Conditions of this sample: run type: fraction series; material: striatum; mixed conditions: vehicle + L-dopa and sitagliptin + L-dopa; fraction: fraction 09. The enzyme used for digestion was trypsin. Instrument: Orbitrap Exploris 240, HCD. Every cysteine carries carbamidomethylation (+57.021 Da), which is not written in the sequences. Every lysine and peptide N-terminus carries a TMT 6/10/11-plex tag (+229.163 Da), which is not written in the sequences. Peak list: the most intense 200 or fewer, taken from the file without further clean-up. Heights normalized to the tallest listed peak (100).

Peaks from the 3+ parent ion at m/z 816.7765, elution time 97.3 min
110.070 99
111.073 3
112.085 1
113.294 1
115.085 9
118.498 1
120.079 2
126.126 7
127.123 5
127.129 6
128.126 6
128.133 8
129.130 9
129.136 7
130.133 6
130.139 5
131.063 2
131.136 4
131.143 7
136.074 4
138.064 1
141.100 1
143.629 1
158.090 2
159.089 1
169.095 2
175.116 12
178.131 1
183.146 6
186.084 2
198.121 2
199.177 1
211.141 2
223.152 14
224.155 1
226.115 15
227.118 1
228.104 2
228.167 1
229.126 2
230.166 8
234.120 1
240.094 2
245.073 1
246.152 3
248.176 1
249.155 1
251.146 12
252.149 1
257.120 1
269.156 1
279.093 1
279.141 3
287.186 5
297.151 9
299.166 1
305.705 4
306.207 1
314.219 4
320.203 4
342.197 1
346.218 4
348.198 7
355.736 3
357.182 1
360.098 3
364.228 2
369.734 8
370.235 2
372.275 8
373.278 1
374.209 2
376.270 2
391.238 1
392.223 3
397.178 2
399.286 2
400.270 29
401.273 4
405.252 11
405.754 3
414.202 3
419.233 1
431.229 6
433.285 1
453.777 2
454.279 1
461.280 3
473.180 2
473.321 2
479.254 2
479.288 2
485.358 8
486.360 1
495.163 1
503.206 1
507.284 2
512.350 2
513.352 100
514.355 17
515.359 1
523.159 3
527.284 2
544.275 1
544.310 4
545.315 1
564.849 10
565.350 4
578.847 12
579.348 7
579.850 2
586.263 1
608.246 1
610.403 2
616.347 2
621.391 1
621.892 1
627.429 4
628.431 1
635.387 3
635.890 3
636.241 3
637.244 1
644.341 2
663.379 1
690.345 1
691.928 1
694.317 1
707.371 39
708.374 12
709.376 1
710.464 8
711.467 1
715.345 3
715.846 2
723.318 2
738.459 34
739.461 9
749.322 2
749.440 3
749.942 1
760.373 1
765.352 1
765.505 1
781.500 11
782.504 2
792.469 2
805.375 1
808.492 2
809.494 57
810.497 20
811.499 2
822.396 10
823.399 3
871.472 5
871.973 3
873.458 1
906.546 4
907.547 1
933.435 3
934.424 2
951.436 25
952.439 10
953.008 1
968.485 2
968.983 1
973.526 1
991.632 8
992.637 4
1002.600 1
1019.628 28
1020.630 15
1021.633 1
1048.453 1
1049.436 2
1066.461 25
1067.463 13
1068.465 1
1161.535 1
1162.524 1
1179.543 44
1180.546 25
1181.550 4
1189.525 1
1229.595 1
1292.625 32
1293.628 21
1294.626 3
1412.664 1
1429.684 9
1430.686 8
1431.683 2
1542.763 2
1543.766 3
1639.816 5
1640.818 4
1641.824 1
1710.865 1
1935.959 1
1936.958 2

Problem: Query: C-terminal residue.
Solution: Arginine (R)

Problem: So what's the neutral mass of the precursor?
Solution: The calculation (m/z − 1.00728) × 3 returns 2447.308 Da.

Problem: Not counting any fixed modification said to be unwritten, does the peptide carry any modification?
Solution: Negative.

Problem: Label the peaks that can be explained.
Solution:
* 175.12 = y1
* 246.15 = y2
* 374.21 = y3
* 431.23 = y4
* 544.31 = y5
* 707.37 = y6
* 822.40 = y7
* 951.44 = y8
* 1066.46 = y9
* 1179.54 = y10
* 1292.63 = y11
* 1429.68 = y12
* 715.35 = y12²⁺
* 1542.76 = y13
* 1639.82 = y14
* 1710.87 = y15
* 1935.96 = y17
* 968.49 = y17²⁺
* 287.19 = b1
* 400.27 = b2
* 513.35 = b3
* 610.40 = b4
* 738.46 = b5
* 809.49 = b6
* 906.55 = b7
* 1019.63 = b8
* 578.85 = b9²⁺
* 635.39 = b10²⁺
* 691.93 = b11²⁺
* 749.44 = b12²⁺
* 871.47 = b14²⁺
* 953.01 = b15²⁺
* 158.09 = y1-NH3
* 229.13 = y2-NH3
* 357.18 = y3-NH3
* 414.20 = y4-NH3
* 527.28 = y5-NH3
* 690.35 = y6-NH3
* 805.38 = y7-NH3
* 933.44 = y8-H2O
* 1048.45 = y9-H2O
* 1049.44 = y9-NH3
* 1161.54 = y10-H2O
* 1162.52 = y10-NH3
* 1412.66 = y12-NH3
* 792.47 = b6-NH3
* 1002.60 = b8-NH3
* 372.28 = a2
* 485.36 = a3
* 710.46 = a5
* 781.50 = a6
* 991.63 = a8
* 141.10 = int. AP-CO
* 169.10 = int. AP
* 183.15 = int. IP-CO
* 186.08 = int. GQ
* 198.12 = int. PQ-CO
* 211.14 = int. IP
* 223.15 = int. LH-CO
* 226.12 = int. PQ
* 245.07 = int. DE
* 251.15 = int. LH
* 257.12 = int. GQA
* 279.09 = int. DY
* 297.15 = int. PQA
* 299.17 = int. LGQ
* 342.20 = int. LLD
* 348.20 = int. PLH
* 360.10 = int. DED
* 364.23 = int. LHL
* 419.23 = int. APLH
* 461.28 = int. PLHL
* 473.18 = int. LDED
* 479.25 = int. HLLD
* 507.28 = int. PQAPL
* 523.16 = int. DEDY
* 644.34 = int. PQAPLH
* 110.07 = imm(H)
* 112.09 = imm(R-NH3)
* 136.07 = imm(Y)
* 230.17 = intact tag
* 126.13 = reporter ion
* 127.12 = reporter ion
* 127.13 = reporter ion
* 128.13 = reporter ion
* 128.13 = reporter ion
* 129.13 = reporter ion
* 129.14 = reporter ion
* 130.13 = reporter ion
* 130.14 = reporter ion
* 131.14 = reporter ion
* 131.14 = reporter ion
* 111.07 = imm(H) M+1
* 224.16 = int. LH-CO M+1
* 227.12 = int. PQ M+1
* 252.15 = int. LH M+1
* 373.28 = a2 M+1
* 401.27 = b2 M+1
* 486.36 = a3 M+1
* 514.36 = b3 M+1
* 515.36 = b3 M+2
* 545.32 = y5 M+1
* 579.35 = b9²⁺ M+1
* 579.85 = b9²⁺ M+2
* 635.89 = b10²⁺ M+1
* 708.37 = y6 M+1
* 709.38 = y6 M+2
* 711.47 = a5 M+1
* 715.85 = y12²⁺ M+1
* 739.46 = b5 M+1
* 749.94 = b12²⁺ M+1
* 782.50 = a6 M+1
* 810.50 = b6 M+1
* 811.50 = b6 M+2
* 823.40 = y7 M+1
* 871.97 = b14²⁺ M+1
* 907.55 = b7 M+1
* 952.44 = y8 M+1
* 968.98 = y17²⁺ M+1
* 992.64 = a8 M+1
* 1020.63 = b8 M+1
* 1021.63 = b8 M+2
* 1067.46 = y9 M+1
* 1068.47 = y9 M+2
* 1180.55 = y10 M+1
* 1181.55 = y10 M+2
* 1293.63 = y11 M+1
* 1294.63 = y11 M+2
* 1430.69 = y12 M+1
* 1431.68 = y12 M+2
* 1543.77 = y13 M+1
* 1640.82 = y14 M+1
* 1641.82 = y14 M+2
* 1936.96 = y17 M+1

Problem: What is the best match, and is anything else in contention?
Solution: GIIPQAPLHLLDEDYLGQAR
Certainty: 99%

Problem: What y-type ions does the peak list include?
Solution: y1, y2, y3, y4, y5, y6, y7, y8, y9, y10, y11, y12, y13, y14, y15 and y17.

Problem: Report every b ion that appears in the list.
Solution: b1, b2, b3, b4, b5, b6, b7, b8, b9, b10, b11, b12, b14 and b15.

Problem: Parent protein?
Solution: 3',5'-cyclic-AMP phosphodiesterase 7B (Pde7b, Q9QXQ1), residues 87 to 106.

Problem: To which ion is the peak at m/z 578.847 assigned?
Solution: The annotation at m/z 578.847 is b9²⁺, which stands for the first 9 residues (GIIPQAPLH), charge 2+.